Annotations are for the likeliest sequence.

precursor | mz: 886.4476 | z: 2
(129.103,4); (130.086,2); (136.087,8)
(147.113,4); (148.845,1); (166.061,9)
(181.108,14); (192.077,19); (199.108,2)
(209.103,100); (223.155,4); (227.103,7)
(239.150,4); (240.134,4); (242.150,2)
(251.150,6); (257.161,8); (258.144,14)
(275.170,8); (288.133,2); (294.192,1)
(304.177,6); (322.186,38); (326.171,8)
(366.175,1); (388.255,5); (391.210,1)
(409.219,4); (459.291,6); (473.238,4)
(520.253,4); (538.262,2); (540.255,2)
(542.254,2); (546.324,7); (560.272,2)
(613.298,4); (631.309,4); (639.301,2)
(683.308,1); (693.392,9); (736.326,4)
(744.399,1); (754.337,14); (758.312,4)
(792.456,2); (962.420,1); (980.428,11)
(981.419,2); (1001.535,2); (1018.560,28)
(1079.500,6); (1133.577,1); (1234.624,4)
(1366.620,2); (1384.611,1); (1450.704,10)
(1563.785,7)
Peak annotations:
- 147.113: y(1) +K
- 275.170: y(2) +Q
- 388.255: y(3) +I
- 459.291: y(4) +A
- 546.324: y(5) +S
- 693.392: y(6) +F
- 1563.785: y(14)
- 209.103: b(2) +AH
- 1079.500: b(10)
- 540.255: b(10)^2
- 129.103: y(1)-H2O
- 130.086: y(1)-NH3
- 257.161: y(2)-H2O
- 258.144: y(2)-NH3
- 1366.620: b(13)-H2O
- 181.108: a(2)
- 199.108: int. PE-CO
- 227.103: int. PE
- 242.150: int. IQ
Best candidate: AHVSETDPEIFSAIQK
Posterior probability: 0.90
PTMs: none; Molecular formula: C78H122N20O27; Precursor error: +1.0 ppm; Intensity explained: 48%; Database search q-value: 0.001; Protein: Serine hydroxymethyltransferase (glyA, N0BCL8); Residues: 18-33; Observed mass: 1770.881 Da; Residues whose order the peaks leave open: A1-H2, V3-I10

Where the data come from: The sample was sourced from Hyphomicrobium sp. MC8b. Sample details: strain: MC8b; material: cells; medium: mineral minimal medium; time: exponential phase; genome: PRJEB40967. enzyme=trypsin. Acquisition instrument: Q Exactive HF.